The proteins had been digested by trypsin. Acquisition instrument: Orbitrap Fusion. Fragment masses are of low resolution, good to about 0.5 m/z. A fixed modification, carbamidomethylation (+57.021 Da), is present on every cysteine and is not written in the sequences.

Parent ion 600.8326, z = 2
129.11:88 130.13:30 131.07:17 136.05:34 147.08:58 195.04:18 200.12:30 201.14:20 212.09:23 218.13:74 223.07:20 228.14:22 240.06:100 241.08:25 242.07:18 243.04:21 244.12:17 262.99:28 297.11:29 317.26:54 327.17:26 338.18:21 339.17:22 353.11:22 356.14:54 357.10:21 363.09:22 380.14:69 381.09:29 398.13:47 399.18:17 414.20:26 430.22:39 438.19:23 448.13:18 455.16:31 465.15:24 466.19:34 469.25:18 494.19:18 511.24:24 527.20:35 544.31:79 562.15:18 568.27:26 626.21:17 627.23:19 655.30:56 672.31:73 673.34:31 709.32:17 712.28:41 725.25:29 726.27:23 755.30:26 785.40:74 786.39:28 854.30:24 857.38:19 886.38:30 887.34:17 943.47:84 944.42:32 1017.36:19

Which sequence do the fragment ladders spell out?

Precursor m/z = 600.8326, charge = 2+, neutral mass = 1199.651 Da.

y-ion series, C-terminus onward, starting at 19.018 (water plus a proton):
y1 147.08: +128.06 = K/Q
y2 218.13: +71.05 = A
y3 317.26: +99.13 = V
y4 430.22: +112.96 = L/I
y5 544.31: +114.09 = N
y6 672.31: +128.00 = K/Q
y7 785.40: +113.09 = L/I
y8 886.38: +100.98 = T
y9 943.47: +57.09 = G
What remains between the final y ion and the whole peptide (MH+)? 257.19 = a gap, perhaps A + W, or C(+57.02) + P, or E + K/Q, or R + T

Reading, N- to C-terminus: [gap 257.19]GTL(K/Q)NLVA(K/Q) (unresolved stretches are given as masses). L stands for leucine or isoleucine, which have the same mass.

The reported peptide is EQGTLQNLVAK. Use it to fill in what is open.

EQ accounts for the 257.19 gap (calc. 257.101).
Its calculated mass is 1199.651 Da, and the precursor gives 1199.651.

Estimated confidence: firm
Assigned peaks: 240.06 b2-18; 129.11 y1-18; 943.47 y9; 544.31 y5; 218.13 y2; 785.40 y7; 672.31 y6; 147.08 y1; 317.26 y3; 398.13 b4-18; 430.22 y4; 944.42 y9 isotope; 673.34 y6 isotope; 200.12 y2-18; 886.38 y8; 297.11 b3-18; 786.39 y7 isotope; 511.24 b5-18; 887.34 y8 isotope; 399.18 b4-18 isotope